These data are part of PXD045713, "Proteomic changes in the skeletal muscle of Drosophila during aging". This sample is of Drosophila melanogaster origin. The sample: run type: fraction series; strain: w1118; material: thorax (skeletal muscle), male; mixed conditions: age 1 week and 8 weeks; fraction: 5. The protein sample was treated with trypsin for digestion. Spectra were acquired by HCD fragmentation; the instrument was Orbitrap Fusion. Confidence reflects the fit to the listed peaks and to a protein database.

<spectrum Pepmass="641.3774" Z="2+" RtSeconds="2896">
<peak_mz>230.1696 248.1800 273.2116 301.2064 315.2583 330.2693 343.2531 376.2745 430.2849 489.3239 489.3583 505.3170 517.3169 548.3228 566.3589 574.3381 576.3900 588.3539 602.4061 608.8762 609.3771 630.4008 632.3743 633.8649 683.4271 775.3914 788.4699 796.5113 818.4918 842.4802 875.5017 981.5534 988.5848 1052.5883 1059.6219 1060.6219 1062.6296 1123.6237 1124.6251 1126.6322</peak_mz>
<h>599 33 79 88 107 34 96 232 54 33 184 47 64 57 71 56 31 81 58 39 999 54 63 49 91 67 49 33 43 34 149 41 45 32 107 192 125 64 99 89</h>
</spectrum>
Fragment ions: y1 +K[+229.1629] at 376.2745, y2 +E at 505.3170, b1 +[+229.1629]-I at 343.2531, b2 +S at 430.2849, b3 +S at 517.3169, b4 +L at 630.4008, y3-CH4SO at 588.3539, y5-CH4SO at 788.4699, y6-CH4SO at 875.5017, b6-CH4SO at 842.4802, a1 at 315.2583, a3 at 489.3239, a4 at 602.4061, precursor-CH4SO^2 at 609.3771, precursor-H2O^2 at 632.3743, intact tag at 230.1696
Proposed sequence: [+229.1629]-ISSLM[+15.9949]EK[+229.1629]
Posterior probability: 98%
Close rivals: none
Modifications: a TMT 6/10/11-plex tag on the N-terminus, oxidation on M5 and a TMT 6/10/11-plex tag on K7 | Chemical formula: C50[13C]8H102N10[15N]2O17S | Explained intensity: 61% | Cleavages seen: 6 of 6 | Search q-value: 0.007